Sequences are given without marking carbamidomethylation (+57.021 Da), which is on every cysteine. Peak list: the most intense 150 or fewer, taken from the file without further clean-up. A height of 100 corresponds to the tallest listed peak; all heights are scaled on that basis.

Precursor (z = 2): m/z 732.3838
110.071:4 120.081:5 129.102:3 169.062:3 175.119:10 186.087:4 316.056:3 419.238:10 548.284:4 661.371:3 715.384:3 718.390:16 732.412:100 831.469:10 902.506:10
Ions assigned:
- 175.119: y1 +R
- 419.238: y3 +PF
- 548.284: y4 +E
- 661.371: y5 +I
- 718.390: y6 +G
- 831.469: y7 +L
- 902.506: y8 +A
- 186.087: b2 +GQ
- 169.062: b2-NH3
- 120.081: F immonium
Suggested sequence: GQTFQALGIEPFR
ID confidence: secure
Alternatives: none in contention
PTMs: none; Molecular formula: C67H102N18O19; Calculated mass: 1462.7569 Da; Error: -2.6 ppm; Bonds covered: 8 of 12; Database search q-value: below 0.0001; Measured neutral mass: 1462.753 Da

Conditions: In terms of species, the sample is from Microbacterium sp. Digestion was done with trypsin. Mass spectrometer: Q Exactive HF.